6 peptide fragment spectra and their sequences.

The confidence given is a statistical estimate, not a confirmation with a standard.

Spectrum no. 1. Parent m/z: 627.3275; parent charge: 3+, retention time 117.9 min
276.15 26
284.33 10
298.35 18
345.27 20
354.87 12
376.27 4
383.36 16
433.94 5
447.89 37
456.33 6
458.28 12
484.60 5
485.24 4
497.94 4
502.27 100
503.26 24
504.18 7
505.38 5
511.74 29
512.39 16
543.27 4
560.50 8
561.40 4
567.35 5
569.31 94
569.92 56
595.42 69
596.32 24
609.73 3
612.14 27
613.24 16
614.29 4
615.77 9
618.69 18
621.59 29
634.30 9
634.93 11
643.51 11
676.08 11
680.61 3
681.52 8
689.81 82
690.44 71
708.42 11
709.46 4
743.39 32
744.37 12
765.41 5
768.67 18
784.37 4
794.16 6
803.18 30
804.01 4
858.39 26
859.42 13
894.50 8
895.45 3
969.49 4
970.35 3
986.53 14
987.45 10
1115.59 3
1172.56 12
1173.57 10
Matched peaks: {"276.15": "y2+", "502.27": "y4+", "743.39": "y6+", "858.39": "y7+", "986.53": "y8+", "1115.59": "y9+", "1172.56": "y10+", "643.51": "y11++", "768.67": "y13++", "345.27": "b1+", "458.28": "b2+", "595.42": "b3+", "298.35": "b3++", "708.42": "b4+", "354.87": "b4++", "765.41": "b5+", "383.36": "b5++", "894.50": "b6+", "447.89": "b6++", "511.74": "b7++", "569.31": "b8++", "689.81": "b10++", "803.18": "b12++", "969.49": "y8-NH3+", "634.30": "y11-H2O++", "560.50": "b8-H2O++", "567.35": "a3+", "621.59": "prec-H2O+++", "503.26": "y4+ 13C", "596.32": "b3+ 13C", "709.46": "b4+ 13C", "744.37": "y6+ 13C", "859.42": "y7+ 13C", "895.45": "b6+ 13C", "987.45": "y8+ 13C", "1173.57": "y10+ 13C"}
Matches:
  [+229.1629]-DLHLGEQDLQPETR, very high
Share of listed intensity explained: 72%
Backbone bonds with an ion: 10 of 13

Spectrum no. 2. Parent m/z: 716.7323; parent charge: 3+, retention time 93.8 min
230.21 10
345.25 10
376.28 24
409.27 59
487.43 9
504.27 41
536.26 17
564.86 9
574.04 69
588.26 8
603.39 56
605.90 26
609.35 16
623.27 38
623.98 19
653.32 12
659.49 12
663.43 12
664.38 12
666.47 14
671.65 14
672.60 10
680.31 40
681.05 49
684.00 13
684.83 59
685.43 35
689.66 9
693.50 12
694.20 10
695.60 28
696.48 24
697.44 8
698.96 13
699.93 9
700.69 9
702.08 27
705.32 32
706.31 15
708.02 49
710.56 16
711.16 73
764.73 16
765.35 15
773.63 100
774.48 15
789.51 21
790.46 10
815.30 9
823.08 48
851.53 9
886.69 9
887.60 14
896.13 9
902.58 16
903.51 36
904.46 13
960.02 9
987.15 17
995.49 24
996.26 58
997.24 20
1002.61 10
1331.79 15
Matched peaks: {"376.28": "y1+", "504.27": "y2+", "603.39": "y3+", "789.51": "y5+", "903.51": "y6+", "1002.61": "y7+", "609.35": "y9++", "1331.79": "y10+", "666.47": "y10++", "902.58": "y12++", "345.25": "b1+", "409.27": "b3++", "574.04": "b6++", "623.27": "b7++", "680.31": "b8++", "773.63": "b10++", "823.08": "b11++", "685.43": "b2-NH3+", "564.86": "b6-H2O++", "790.46": "y5+ 13C", "904.46": "y6+ 13C"}
Matches:
  [+229.1629]-DK[+229.1629]DNTNVNADVQK[+229.1629], very high
Share of listed intensity explained: 45%
Backbone bonds with an ion: 9 of 12
From protein: E3 ubiquitin-protein ligase MIB1 (Mib1, D3ZUV2)

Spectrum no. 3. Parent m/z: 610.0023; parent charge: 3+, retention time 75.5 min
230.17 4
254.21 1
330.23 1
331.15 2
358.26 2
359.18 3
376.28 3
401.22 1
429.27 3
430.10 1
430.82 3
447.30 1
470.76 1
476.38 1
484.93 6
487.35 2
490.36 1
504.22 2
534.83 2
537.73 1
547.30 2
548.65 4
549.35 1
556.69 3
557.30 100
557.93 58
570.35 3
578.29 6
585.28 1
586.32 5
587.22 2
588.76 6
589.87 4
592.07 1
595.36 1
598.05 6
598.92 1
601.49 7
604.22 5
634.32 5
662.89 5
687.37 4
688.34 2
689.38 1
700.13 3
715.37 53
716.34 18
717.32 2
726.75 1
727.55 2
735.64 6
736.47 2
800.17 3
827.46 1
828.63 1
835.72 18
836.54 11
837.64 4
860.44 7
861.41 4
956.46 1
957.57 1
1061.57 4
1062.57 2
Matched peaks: {"376.28": "y1+", "634.32": "y4+", "860.44": "y6+", "430.82": "y6++", "557.30": "y8++", "700.13": "y11++", "735.64": "y12++", "487.35": "b3+", "586.32": "b4+", "715.37": "b5+", "598.05": "b9++", "587.22": "b4+ 13C", "716.34": "b5+ 13C", "861.41": "y6+ 13C"}
Matches:
  [+229.1629]-EAGVEPRPESGNK[+229.1629], very high
Share of listed intensity explained: 52%
Backbone bonds with an ion: 8 of 12

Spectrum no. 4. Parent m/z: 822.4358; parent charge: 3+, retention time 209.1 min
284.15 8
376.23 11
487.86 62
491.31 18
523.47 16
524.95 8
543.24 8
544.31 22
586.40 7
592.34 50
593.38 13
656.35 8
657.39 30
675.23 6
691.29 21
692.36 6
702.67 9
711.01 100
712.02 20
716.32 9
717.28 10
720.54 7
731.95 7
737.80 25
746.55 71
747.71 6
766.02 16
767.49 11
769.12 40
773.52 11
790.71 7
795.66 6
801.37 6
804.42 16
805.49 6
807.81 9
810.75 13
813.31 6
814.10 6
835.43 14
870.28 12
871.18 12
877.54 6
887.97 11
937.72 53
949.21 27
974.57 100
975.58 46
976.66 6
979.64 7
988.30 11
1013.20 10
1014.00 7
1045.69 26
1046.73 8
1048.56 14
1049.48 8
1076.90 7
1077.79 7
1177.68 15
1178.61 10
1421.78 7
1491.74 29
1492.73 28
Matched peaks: {"376.23": "y1+", "491.31": "y2+", "592.34": "y3+", "691.29": "y4+", "877.54": "y5+", "974.57": "y6+", "487.86": "y6++", "523.47": "y7++", "835.43": "b5+", "1048.56": "b7+", "1177.68": "b8+", "711.01": "b10++", "1491.74": "b11+", "746.55": "b11++", "887.97": "b13++", "937.72": "b14++", "988.30": "b15++", "1045.69": "b16++ or y7+", "593.38": "y3+ 13C", "692.36": "y4+ 13C", "975.58": "y6+ 13C", "1049.48": "b7+ 13C", "1178.61": "b8+ 13C", "1492.73": "b11+ 13C"}
Matches:
  [+229.1629]-ISEYINVENEAPWVTDK[+229.1629], very high
Share of listed intensity explained: 62%
Backbone bonds with an ion: 10 of 16

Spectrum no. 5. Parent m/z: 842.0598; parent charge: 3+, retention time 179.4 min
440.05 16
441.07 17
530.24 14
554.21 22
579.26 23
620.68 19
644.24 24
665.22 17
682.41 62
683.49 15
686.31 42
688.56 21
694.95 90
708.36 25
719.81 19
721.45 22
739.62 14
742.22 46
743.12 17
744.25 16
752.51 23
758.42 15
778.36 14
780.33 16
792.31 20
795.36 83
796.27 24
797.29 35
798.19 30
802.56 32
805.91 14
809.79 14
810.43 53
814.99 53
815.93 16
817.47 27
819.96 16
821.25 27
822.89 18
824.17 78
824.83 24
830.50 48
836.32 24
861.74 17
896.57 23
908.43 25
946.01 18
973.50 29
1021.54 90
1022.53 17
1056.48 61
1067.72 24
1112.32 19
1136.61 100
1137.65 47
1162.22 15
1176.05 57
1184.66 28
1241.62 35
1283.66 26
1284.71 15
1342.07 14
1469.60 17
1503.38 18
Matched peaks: {"554.21": "y4+", "682.41": "y5+", "797.29": "y6+", "896.57": "y7+", "1056.48": "y8+", "1184.66": "y9+", "1241.62": "y10+", "694.95": "y11++", "752.51": "y12++", "973.50": "y16++", "579.26": "b3+", "795.36": "b5+", "908.43": "b6+", "1021.54": "b7+", "1136.61": "b8+", "1283.66": "b9+", "814.99": "b12++", "780.33": "y6-NH3+", "805.91": "b12-H2O++", "836.32": "prec-H2O+++", "683.49": "y5+ 13C", "796.27": "b5+ 13C", "1022.53": "b7+ 13C", "1137.65": "b8+ 13C", "1284.71": "b9+ 13C"}
Matches:
  [+229.1629]-FSDTDLLDFGQC[+57.0215]VDQNHQR, very high
Share of listed intensity explained: 51%
Backbone bonds with an ion: 12 of 18

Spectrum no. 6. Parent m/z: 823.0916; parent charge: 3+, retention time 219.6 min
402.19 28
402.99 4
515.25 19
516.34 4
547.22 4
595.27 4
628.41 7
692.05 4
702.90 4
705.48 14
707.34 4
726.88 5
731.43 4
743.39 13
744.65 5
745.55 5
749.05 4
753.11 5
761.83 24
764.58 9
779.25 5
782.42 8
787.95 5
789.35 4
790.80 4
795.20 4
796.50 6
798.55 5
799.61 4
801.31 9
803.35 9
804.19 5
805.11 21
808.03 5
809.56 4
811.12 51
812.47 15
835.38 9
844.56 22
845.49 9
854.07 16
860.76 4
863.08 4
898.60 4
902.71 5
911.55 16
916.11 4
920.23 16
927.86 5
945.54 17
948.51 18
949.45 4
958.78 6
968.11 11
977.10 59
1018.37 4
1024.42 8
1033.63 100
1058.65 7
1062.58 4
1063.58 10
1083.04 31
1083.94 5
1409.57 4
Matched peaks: {"402.19": "y3+", "515.25": "y4+", "628.41": "y5+", "743.39": "y6+", "844.56": "y7+", "945.54": "y8+", "1058.65": "y9+", "702.90": "y13++", "547.22": "b3+", "707.34": "b4+", "835.38": "b5+", "948.51": "b6+", "1063.58": "b7+", "1409.57": "b11+", "705.48": "b11++", "761.83": "b12++", "812.47": "b13++", "863.08": "b14++", "920.23": "b15++", "977.10": "b16++", "1033.63": "b17++", "1083.04": "b18++", "803.35": "b13-H2O++", "854.07": "b14-H2O++", "911.55": "b15-H2O++", "968.11": "b16-H2O++", "1024.42": "b17-H2O++", "402.99": "y3+ 13C", "516.34": "y4+ 13C", "845.49": "y7+ 13C", "949.45": "b6+ 13C"}
Matches:
  [+229.1629]-GIFC[+57.0215]QIDSGSDLTTDLIVQR, very high
Share of listed intensity explained: 69%
Backbone bonds with an ion: 13 of 19
From protein: Ethanolamine-phosphate cytidylyltransferase (Pcyt2, O88637)

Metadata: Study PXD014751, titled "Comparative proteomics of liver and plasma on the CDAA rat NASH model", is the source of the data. The origin of the sample is Rattus norvegicus. Sample details: strain: Han Wistar (RjHan:WI); time: 12 weeks on diet; diet: CDAA and CSAA animals mixed in one TMT plex. Proteins were proteolysed with trypsin. MS/MS on Orbitrap Fusion Lumos, fragmentation by CID. Fragment tolerance: 0.5 m/z.